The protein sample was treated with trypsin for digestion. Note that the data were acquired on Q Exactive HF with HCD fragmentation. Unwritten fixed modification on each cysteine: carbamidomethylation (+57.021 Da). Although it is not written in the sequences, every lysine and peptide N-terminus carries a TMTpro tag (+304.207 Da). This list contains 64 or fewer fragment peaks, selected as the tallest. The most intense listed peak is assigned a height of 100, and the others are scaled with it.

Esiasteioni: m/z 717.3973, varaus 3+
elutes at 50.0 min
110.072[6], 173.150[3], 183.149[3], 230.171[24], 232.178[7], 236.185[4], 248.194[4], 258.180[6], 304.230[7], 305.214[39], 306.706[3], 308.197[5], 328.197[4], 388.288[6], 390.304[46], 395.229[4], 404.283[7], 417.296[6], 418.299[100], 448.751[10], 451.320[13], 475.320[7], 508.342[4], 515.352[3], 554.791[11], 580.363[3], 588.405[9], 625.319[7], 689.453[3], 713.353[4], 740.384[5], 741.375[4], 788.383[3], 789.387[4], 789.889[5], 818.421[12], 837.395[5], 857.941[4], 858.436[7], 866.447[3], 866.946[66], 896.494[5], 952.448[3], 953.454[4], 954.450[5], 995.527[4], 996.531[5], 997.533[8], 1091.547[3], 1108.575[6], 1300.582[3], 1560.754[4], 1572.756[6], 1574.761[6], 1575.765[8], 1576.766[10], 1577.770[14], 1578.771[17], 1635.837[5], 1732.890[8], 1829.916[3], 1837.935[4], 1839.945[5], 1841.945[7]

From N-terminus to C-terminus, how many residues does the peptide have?
13 residues.

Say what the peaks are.
* 418.299 = b1
* 866.946 = y12++
* 390.304 = a1
* 305.214 = cleaved tag
* 451.320 = y1
* 818.421 = y11++
* 554.791 = y6++
* 448.751 = y4++
* 1732.890 = y12
* 625.319 = internal PPLSTE
* 858.436 = y12-NH3++
* 1108.575 = y6
* 896.494 = y4
* 1635.837 = y11
* 308.197 = internal PPL
* 857.941 = y12-H2O++
* 713.353 = y9++
* 395.229 = internal PPLS
* 580.363 = y2
* 515.352 = b2
* 1091.547 = y6-NH3

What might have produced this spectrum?
1) LPPLSTEPDRCEK (almost certain)

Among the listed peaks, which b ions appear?
b1 and b2.

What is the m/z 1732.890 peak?
It is y12 at m/z 1732.890: the last 12 residues (PPLSTEPDRCEK), charge 1+.